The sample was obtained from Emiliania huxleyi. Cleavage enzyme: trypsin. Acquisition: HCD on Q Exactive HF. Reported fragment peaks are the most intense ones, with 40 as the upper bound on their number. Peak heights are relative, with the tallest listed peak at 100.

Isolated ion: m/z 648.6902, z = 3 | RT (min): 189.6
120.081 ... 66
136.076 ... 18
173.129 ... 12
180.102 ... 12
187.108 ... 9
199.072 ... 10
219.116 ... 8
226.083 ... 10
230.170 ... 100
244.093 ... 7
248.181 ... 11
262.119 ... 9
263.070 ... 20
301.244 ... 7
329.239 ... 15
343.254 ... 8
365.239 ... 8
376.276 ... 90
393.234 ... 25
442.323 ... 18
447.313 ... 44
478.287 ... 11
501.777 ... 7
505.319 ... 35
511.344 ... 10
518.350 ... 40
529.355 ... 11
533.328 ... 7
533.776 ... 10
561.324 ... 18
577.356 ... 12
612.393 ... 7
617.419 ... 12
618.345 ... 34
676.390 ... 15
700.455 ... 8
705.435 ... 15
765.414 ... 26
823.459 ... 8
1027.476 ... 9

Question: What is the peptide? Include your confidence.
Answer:
#1 (tmt)-YPAGFM(ox)DVISIEK(tmt) 0.99

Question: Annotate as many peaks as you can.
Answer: 120.081 imm. F, 136.076 imm. Y, 230.170 cleaved tag, 263.070 internal M(ox)D, 365.239 a1, 376.276 y1, 393.234 b1, 505.319 y2, 533.328 a3, 561.324 b3, 618.345 b4, 705.435 y4, 765.414 b5, 1027.476 b7

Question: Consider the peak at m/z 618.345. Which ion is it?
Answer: The peak at m/z 618.345 belongs to b4, i.e. the first 4 residues (YPAG), charge 1+.

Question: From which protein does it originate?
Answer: 40S ribosomal protein S4 (EHUX00137_LOCUS34872, A0A6U9DIV9), residues 82 to 94 (not unique: other genes encoding it, 1).

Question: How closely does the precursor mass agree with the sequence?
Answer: That is an error of +0.4 ppm, since the calculated m/z is 648.6899.

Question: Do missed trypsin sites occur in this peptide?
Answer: No, none.